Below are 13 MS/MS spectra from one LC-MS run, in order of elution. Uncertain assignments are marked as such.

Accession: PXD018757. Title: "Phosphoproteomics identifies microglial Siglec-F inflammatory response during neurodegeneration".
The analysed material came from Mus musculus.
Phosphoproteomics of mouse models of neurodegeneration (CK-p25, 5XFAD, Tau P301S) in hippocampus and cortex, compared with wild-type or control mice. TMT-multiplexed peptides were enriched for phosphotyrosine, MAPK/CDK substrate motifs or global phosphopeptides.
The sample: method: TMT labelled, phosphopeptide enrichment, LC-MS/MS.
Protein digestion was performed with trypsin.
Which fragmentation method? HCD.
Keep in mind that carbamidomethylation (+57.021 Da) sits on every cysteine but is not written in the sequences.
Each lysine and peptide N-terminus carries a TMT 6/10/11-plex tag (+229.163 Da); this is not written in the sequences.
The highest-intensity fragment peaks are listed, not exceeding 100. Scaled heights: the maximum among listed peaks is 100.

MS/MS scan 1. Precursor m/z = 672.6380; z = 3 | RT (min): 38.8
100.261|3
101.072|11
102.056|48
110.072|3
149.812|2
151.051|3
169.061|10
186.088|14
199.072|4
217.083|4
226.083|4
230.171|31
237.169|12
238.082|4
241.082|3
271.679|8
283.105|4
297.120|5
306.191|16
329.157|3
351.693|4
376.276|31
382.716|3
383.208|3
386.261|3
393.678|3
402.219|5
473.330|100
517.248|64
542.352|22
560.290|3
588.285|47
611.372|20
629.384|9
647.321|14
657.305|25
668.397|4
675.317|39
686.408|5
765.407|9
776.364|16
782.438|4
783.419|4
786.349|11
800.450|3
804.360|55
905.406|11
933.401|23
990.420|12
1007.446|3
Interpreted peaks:
376.276  y1
473.330  y2
237.169  y2++
402.219  b2
517.248  b3
588.285  b4
675.317  b5
804.360  b6
933.401  b7
990.420  b8
542.352  y3-H3PO4
271.679  y3-H3PO4++
629.384  y4-H3PO4
686.408  y5-H3PO4
800.450  y6-H3PO4
657.305  b5-H2O
786.349  b6-H2O
560.290  a4
647.321  a5
776.364  a6
905.406  a7
186.088  GQ internal
199.072  SE-H2O internal
217.083  SE internal
101.072  immonium Q
102.056  immonium E
230.171  intact tag
Potential peptides:
#1 GDDASEEGQNGSS[+79.9663]PK 0.98
PTMs: phosphorylation on S13 | Formula: C72[13C]8H129N20[15N]2O36P | Mass error: +1.7 ppm | Measured neutral mass: 2014.892 Da

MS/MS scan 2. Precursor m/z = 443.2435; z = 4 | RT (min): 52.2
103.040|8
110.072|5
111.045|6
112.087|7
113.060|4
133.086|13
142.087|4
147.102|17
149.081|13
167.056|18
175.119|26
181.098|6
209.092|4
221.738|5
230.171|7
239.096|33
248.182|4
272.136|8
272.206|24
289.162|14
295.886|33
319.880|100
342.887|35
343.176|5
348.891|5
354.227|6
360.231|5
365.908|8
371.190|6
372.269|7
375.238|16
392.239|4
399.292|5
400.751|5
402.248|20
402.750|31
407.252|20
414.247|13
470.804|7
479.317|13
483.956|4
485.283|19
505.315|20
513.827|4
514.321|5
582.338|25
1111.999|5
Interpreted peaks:
175.119  y1
289.162  y2
402.248  y3
372.269  b2++
479.317  b4++
319.880  b4+++
272.136  y2-NH3
485.283  y4-CH4SO
582.338  y5-CH4SO
470.804  b4-NH3++
513.827  b5-H3PO4++
112.087  immonium R-NH3
230.171  intact tag
Potential peptides:
#1 KRVDS[+79.9663]PM[+15.9949]LNR 0.99
PTMs: phosphorylation on S5 and oxidation on M7 | Formula: C66[13C]8H131N20[15N]2O23PS | Mass error: +1.4 ppm | Measured neutral mass: 1768.945 Da

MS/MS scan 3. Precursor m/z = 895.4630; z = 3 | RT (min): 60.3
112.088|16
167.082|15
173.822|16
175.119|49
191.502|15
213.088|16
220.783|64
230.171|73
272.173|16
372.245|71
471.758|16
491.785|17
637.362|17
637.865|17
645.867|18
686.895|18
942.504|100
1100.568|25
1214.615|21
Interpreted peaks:
175.119  y1
272.173  y2
942.504  y9
471.758  y9++
1100.568  y11
1214.615  y12
372.245  b3-H3PO4++
637.362  b9-H3PO4++
686.895  b10-H3PO4++
112.088  immonium R-NH3
230.171  intact tag
637.865  b9-H3PO4++ 13C
Potential peptides:
#1 SKS[+79.9663]PASTSSVNGTPGSQLSTPR 0.70
#2 S[+79.9663]KSPASTSSVNGTPGSQLSTPR 0.10
#3 anything else 0.20
The fragments leave the site open.
Measured neutral mass: 2683.367 Da

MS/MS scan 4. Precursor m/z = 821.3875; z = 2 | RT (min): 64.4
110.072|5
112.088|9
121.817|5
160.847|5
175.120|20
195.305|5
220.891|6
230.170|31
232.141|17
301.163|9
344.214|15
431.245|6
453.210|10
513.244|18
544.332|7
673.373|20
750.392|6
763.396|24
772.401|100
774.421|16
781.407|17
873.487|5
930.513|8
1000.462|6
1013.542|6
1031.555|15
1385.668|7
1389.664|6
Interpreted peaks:
175.120  y1
232.141  y2
344.214  b1
431.245  b2
544.332  b3
673.373  b4
774.421  b5
873.487  b6
930.513  b7
1031.555  b8
301.163  y3-H3PO4
513.244  y5-H3PO4
1000.462  y10-H3PO4
1013.542  b8-H2O
772.401  parent-H3PO4++
112.088  immonium R-NH3
230.170  intact tag
Potential peptides:
#1 NSLETVGTPDS[+79.9663]GR 0.98
PTMs: phosphorylation on S11 | Formula: C61[13C]4H110N18[15N]O28P | Mass error: -0.3 ppm | Measured neutral mass: 1640.760 Da

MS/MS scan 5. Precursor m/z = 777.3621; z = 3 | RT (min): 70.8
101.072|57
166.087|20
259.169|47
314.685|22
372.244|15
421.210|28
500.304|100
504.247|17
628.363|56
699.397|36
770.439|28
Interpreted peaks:
166.087  y1
421.210  y4
372.244  b2
500.304  b3
628.363  b4
699.397  b5
770.439  b6
504.247  y5-H3PO4
101.072  immonium Q
Potential peptides:
#1 AAQQAASSSGQGQQAQT[+79.9663]PTGF 0.60
#2 AAQQAAS[+79.9663]SSGQGQQAQTPTGF 0.10
#3 AAQQAASS[+79.9663]SGQGQQAQTPTGF 0.10
#4 AAQQAASSS[+79.9663]GQGQQAQTPTGF 0.05
The fragments leave the site open.
Measured neutral mass: 2329.064 Da

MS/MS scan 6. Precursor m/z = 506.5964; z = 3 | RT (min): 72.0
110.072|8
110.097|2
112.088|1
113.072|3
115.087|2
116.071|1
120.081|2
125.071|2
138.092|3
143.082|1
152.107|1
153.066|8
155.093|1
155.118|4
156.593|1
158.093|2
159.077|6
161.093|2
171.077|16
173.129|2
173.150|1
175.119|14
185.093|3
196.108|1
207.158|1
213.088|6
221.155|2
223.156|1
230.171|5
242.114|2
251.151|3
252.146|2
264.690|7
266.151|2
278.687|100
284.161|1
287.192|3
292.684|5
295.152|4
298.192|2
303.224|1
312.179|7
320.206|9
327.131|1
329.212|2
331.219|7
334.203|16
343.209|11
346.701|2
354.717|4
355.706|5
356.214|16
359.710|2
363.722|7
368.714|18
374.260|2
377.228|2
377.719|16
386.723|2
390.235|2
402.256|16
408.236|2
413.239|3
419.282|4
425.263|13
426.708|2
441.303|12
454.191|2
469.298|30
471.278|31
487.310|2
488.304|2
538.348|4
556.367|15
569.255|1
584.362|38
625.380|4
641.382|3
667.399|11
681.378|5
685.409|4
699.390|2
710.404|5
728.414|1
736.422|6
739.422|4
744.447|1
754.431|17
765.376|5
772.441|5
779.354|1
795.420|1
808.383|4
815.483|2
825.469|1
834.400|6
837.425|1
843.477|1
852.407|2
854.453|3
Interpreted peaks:
175.119  y1
312.179  y2
156.593  y2++
425.263  y3
538.348  y4
625.380  y5
739.422  y6
854.453  y7
287.192  b1
454.191  b2
779.354  b5
158.093  y1-NH3
295.152  y2-NH3
408.236  y3-NH3
837.425  y7-NH3
356.214  b2-H3PO4
469.298  b3-H3PO4
681.378  b5-H3PO4
795.420  b6-H3PO4
110.072  immonium H
112.088  immonium R-NH3
230.171  intact tag
Potential peptides:
#1 GS[+79.9663]LPDNSILHR 0.99
PTMs: phosphorylation on S2 | Formula: C59[13C]4H106N18[15N]O22P | Mass error: +4.7 ppm | Measured neutral mass: 1516.767 Da

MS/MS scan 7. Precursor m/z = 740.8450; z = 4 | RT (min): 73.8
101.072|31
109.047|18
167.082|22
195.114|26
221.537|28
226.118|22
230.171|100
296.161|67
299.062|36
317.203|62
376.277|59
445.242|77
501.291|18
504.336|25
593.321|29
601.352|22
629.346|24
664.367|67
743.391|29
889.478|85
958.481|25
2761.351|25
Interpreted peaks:
376.277  y1
504.336  y2
664.367  y3
889.478  y5
445.242  y5++
317.203  b1
501.291  b3
629.346  b4
743.391  b5
958.481  b7
601.352  a4
195.114  PP internal
226.118  PQ internal
296.161  PPT internal
101.072  immonium Q
230.171  intact tag
Potential peptides:
#1 SPSQNSQQSFDSSS[+79.9663]PPTPQCQK 0.40
#2 SPSQNSQQSFDSSSPPT[+79.9663]PQCQK 0.20
#3 SPSQNSQQS[+79.9663]FDSSSPPTPQCQK 0.10
#4 SPSQNSQQSFDSS[+79.9663]SPPTPQCQK 0.10
#5 anything else 0.20
The fragments leave the site open.
Measured neutral mass: 2959.351 Da

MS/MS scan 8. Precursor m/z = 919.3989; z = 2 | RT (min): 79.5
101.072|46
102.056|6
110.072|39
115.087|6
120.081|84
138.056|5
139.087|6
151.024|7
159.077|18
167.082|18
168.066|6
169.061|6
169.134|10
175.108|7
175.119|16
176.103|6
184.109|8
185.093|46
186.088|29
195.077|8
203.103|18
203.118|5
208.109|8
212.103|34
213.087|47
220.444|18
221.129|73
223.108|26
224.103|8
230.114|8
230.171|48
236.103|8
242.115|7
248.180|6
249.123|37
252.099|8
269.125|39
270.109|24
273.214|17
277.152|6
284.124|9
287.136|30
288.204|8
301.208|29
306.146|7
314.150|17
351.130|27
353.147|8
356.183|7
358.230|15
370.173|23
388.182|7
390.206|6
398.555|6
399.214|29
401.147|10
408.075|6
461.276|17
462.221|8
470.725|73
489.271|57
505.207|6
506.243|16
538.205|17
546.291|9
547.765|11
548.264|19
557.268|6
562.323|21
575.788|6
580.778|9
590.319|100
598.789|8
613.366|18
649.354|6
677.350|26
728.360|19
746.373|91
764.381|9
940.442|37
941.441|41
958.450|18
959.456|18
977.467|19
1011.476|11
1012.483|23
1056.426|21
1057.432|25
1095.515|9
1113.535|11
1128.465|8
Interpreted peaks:
223.108  y2
301.208  b1
358.230  b2
489.271  b3
590.319  b4
677.350  b5
1056.426  b8
306.146  y3-H2O
746.373  b6-H3PO4
958.450  b8-H3PO4
273.214  a1
461.276  a3
562.323  a4
649.354  a5
269.125  TGQ-H2O internal
284.124  PDA internal
287.136  TGQ internal
388.182  TTGQ internal
101.072  immonium Q
120.081  immonium F
230.171  intact tag
959.456  b8-H3PO4 13C
1057.432  b8 13C
Potential peptides:
#1 AGMTSS[+79.9663]PDATTGQTFG 0.95
PTMs: phosphorylation on S6 | Formula: C70[13C]4H118N18[15N]O31PS | Mass error: +1.5 ppm | Measured neutral mass: 1836.783 Da

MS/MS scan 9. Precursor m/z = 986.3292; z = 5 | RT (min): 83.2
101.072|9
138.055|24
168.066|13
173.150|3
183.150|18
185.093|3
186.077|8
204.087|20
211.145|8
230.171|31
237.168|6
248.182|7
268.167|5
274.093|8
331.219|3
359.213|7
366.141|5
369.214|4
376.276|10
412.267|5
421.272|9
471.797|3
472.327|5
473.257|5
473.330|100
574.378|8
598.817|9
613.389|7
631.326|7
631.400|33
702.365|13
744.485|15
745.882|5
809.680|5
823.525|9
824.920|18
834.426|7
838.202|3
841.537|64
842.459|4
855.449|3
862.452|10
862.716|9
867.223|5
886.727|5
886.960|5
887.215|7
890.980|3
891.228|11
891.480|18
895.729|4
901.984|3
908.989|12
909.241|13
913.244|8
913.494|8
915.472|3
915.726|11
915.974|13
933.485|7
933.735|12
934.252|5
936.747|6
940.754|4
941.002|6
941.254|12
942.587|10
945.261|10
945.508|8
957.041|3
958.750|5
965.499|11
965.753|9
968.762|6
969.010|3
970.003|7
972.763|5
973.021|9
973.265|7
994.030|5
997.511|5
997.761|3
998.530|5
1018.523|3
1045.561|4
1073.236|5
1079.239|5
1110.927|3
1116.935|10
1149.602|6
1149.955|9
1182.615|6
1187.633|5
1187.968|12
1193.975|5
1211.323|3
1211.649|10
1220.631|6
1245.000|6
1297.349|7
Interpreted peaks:
376.276  y1
473.330  y2
237.168  y2++
574.378  y3
631.400  y4
744.485  y5
841.537  y6
421.272  y6++
942.587  y7
471.797  y7++
957.041  y16++
359.213  b1
473.257  b2
631.326  b4
702.365  b5
613.389  y4-H2O
823.525  y6-H2O
412.267  y6-H2O++
965.499  b8-H3PO4
745.882  b13-H3PO4++
824.920  b15-H3PO4++
331.219  a1
268.167  PLG internal
369.214  TPLG internal
101.072  immonium Q
230.171  intact tag
Potential peptides:
#1 ENSAAPS[+79.9663]PGRPQSASPAKEEQKSETLVNAQQTPLGTPK 0.30
#2 ENSAAPSPGRPQS[+79.9663]ASPAKEEQKSETLVNAQQTPLGTPK 0.30
#3 ENSAAPSPGRPQSAS[+79.9663]PAKEEQKSETLVNAQQTPLGTPK 0.25
The fragments leave the site open.
Measured neutral mass: 4926.610 Da

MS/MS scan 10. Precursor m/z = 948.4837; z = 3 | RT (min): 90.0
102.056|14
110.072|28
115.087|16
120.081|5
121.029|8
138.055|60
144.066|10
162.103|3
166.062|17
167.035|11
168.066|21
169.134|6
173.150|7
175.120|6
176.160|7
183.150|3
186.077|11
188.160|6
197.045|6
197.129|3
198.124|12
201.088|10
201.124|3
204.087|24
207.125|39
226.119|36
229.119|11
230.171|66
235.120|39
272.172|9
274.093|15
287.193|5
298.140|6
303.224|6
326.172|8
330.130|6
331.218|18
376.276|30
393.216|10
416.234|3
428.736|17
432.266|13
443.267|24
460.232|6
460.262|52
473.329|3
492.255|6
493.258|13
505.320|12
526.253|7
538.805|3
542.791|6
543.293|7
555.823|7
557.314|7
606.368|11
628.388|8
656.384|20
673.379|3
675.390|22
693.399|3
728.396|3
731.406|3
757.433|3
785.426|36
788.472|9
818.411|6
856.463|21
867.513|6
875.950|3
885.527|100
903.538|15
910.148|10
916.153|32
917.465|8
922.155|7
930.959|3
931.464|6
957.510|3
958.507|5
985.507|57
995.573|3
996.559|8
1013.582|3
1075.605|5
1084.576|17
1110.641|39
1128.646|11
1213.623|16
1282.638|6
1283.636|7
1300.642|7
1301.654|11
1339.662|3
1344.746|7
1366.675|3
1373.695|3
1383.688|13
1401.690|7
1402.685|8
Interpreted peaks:
376.276  y1
505.320  y2
606.368  y3
492.255  y6++
331.218  b1
460.262  b2
557.314  b3
656.384  b4
785.426  b5
856.463  b6
985.507  b7
1084.576  b8
1213.623  b9
1300.642  b10
1401.690  b11
818.411  b13++
930.959  b15++
675.390  y4-H3PO4
788.472  y5-H3PO4
885.527  y6-H3PO4
443.267  y6-H3PO4++
1013.582  y7-H3PO4
1110.641  y8-H3PO4
555.823  y8-H3PO4++
1344.746  y10-H3PO4
1282.638  b10-H2O
1383.688  b11-H2O
303.224  a1
432.266  a2
628.388  a4
757.433  a5
957.510  a7
1373.695  a11
169.134  PV-CO internal
197.129  PV internal
198.124  PQ-CO internal
201.088  EA internal
201.124  VE-CO internal
207.125  PH-CO internal
226.119  PQ internal
229.119  VE internal
235.120  PH internal
326.172  EPV internal
330.130  EAE internal
460.232  PHPQ internal
526.253  PVEAE internal
102.056  immonium E
110.072  immonium H
230.171  intact tag
1283.636  b10-H2O 13C
1301.654  b10 13C
1402.685  b11 13C
Potential peptides:
#1 TEPVEAEVESTPHPQPLS[+79.9663]TEK 0.98
PTMs: phosphorylation on S18 | Formula: C115[13C]8H198N27[15N]2O45P | Mass error: +8.8 ppm | Measured neutral mass: 2842.429 Da

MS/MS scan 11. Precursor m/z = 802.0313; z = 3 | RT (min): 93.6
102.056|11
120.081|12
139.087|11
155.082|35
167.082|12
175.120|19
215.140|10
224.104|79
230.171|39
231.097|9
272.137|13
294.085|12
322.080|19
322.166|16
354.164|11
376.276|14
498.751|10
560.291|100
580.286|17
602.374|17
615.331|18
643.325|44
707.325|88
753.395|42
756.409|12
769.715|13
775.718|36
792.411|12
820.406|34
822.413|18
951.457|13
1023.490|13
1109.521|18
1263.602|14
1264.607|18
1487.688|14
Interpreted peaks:
175.120  y1
580.286  y5
822.413  y7
951.457  y8
1109.521  y10
1263.602  y12
560.291  b3
707.325  b4
820.406  b5
272.137  y2-NH3
643.325  b4-CH4SO
756.409  b5-CH4SO
792.411  a5
322.080  PGS[+79.9663] internal
102.056  immonium E
120.081  immonium F
230.171  intact tag
1264.607  y12 13C
Potential peptides:
#1 DTNM[+15.9949]IPGS[+79.9663]PGSAELESGFNR 0.90
PTMs: oxidation on M4 and phosphorylation on S8 | Formula: C94[13C]4H156N26[15N]O39PS | Mass error: +4.3 ppm | Measured neutral mass: 2403.072 Da

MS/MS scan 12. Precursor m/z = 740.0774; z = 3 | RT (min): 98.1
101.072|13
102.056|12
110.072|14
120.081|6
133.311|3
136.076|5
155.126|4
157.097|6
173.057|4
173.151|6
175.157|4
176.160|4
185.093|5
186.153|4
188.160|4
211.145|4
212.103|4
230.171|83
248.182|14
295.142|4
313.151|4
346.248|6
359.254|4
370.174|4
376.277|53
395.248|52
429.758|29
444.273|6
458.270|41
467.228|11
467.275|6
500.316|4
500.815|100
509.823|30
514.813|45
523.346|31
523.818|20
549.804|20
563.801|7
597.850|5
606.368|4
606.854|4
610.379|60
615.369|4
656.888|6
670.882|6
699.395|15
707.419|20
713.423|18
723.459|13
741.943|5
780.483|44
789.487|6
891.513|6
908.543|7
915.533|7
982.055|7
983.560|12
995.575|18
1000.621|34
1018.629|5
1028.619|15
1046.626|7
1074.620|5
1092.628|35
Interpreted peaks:
376.277  y1
523.346  y2
610.379  y3
723.459  y4
780.483  y5
908.543  y6
995.575  y7
1092.628  y8
789.487  b3
395.248  b3++
563.801  b6++
359.254  y1-NH3
891.513  y6-NH3
1074.620  y8-H2O
429.758  b4-H3PO4++
915.533  b5-H3PO4
458.270  b5-H3PO4++
1028.619  b6-H3PO4
514.813  b6-H3PO4++
606.854  b8-H3PO4++
670.882  b9-H3PO4++
699.395  b10-H3PO4++
707.419  parent-H3PO4+++
157.097  PS-CO internal
185.093  PS internal
211.145  LP internal
295.142  PSQ-H2O internal
313.151  PSQ internal
370.174  PSQG internal
101.072  immonium Q
120.081  immonium F
230.171  intact tag
Potential peptides:
#1 SKDS[+79.9663]GLPSQGLSFK 0.99
PTMs: phosphorylation on S4 | Formula: C87[13C]12H164N20[15N]3O31P | Mass error: +4.0 ppm | Measured neutral mass: 2217.210 Da

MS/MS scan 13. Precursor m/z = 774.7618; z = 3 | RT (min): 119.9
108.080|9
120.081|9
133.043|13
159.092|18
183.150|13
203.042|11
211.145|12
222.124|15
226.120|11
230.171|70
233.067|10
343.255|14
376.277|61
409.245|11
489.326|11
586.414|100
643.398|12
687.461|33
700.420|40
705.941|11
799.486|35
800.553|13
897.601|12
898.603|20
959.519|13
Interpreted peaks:
376.277  y1
586.414  y3
687.461  y4
800.553  y5
897.601  y6
343.255  b1
643.398  b4
700.420  b5
799.486  b6
959.519  b7
183.150  PL-CO internal
211.145  PL internal
409.245  PPLT internal
133.043  immonium C(cam)
230.171  intact tag
Potential peptides:
#1 LSVNGVCTST[+79.9663]PPLTPIK 0.65
#2 LSVNGVCTS[+79.9663]TPPLTPIK 0.25
#3 LSVNGVCT[+79.9663]STPPLTPIK 0.05
The fragments leave the site open.
Measured neutral mass: 2321.264 Da